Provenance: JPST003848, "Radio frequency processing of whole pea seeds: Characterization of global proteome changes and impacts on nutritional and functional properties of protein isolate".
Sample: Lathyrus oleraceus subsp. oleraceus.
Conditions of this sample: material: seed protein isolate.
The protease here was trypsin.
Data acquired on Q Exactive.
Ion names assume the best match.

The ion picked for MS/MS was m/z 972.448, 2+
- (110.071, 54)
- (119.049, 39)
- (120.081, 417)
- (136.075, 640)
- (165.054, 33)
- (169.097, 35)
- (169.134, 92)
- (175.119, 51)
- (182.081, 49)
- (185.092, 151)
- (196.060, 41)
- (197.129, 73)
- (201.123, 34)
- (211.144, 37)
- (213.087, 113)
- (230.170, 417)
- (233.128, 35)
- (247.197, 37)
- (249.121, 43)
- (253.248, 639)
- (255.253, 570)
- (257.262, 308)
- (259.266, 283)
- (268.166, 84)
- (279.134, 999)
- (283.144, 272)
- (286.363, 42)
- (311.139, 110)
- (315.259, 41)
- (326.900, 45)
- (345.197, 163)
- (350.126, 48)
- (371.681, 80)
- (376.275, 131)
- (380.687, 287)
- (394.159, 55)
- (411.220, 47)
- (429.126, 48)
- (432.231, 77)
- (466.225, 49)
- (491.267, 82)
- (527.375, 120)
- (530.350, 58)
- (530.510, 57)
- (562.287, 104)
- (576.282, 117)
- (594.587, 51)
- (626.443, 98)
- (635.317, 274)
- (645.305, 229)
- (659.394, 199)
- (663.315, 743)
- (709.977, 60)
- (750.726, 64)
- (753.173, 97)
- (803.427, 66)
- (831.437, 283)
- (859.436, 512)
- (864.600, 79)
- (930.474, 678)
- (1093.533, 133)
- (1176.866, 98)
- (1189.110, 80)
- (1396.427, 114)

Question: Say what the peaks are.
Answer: 182.081 (y1+) | 279.134 (y2+) | 394.159 (y3+) | 345.197 (b1+) | 432.231 (b2+) | 576.282 (b4+) | 663.315 (b5+) | 859.436 (b7+) | 930.474 (b8+) | 1093.533 (b9+) | 645.305 (b5-H2O+) | 491.267 (a3+) | 635.317 (a5+) | 831.437 (a7+) | 169.134 (PV-CO internal) | 185.092 (SP internal) | 197.129 (PV internal) | 213.087 (DP internal) | 268.166 (PVA internal) | 283.144 (YF-CO internal) | 311.139 (YF internal) | 120.081 (immonium F) | 136.075 (immonium Y) | 230.170 (tag ion)

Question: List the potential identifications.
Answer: (tmt)-DSSGSPVAYFYFDPY
Estimated probability: 0.99

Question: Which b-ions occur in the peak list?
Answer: b1, b2, b4, b5, b7, b8 and b9.

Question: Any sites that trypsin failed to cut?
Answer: Zero.

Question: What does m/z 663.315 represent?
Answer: mz=663.315; ion=b5+; description=the first 5 residues (DSSGS), charge 1+